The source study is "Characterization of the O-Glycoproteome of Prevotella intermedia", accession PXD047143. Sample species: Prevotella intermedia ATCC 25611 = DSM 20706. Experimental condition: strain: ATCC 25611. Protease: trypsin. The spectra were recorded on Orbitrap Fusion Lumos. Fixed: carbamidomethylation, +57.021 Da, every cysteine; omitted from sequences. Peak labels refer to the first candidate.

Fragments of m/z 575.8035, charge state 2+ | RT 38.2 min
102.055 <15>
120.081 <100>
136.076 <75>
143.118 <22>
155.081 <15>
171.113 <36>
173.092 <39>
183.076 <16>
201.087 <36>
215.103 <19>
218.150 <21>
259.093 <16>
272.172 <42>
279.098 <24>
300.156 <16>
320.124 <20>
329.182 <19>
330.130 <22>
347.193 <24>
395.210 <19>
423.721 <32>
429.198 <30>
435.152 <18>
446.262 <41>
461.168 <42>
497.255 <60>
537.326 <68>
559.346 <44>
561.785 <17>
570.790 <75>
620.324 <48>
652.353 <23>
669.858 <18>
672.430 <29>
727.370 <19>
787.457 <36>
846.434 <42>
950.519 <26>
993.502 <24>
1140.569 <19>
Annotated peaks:
  218.15 y2 +AK
  347.19 y3 +E
  446.26 y4 +V
  559.35 y5 +L
  672.43 y6 +L
  787.46 y7 +D
  950.52 y8 +Y
  201.09 b2 +EA
  329.18 y3-H2O
  183.08 b2-H2O
  461.17 b4-H2O
  102.06 a1
  173.09 a2
  136.08 imm Y
Proposed sequence: EAYDLLVEAK (very high, 99%)
Mods: none
Formula: C52H83N11O18
Calculated mass: 1149.5918 Da
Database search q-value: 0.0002
From protein: 2,3-bisphosphoglycerate-independent phosphoglycerate mutase (gpmI, A0A2D3NC18)
Protein's organism: Prevotella intermedia
Measured neutral mass: 1149.592 Da
Order taken from the database: E1-A2, A9-K10
Further peaks fit a co-eluting peptide: VAEEVDGFDVVFFGHDHKPR, 4+, precursor 575.78. Ions: b2 171.11, y2 272.17, b3 300.16, b4 429.20, y4 537.33, y5 652.35, y7 846.43, y8 993.50, y9 1140.57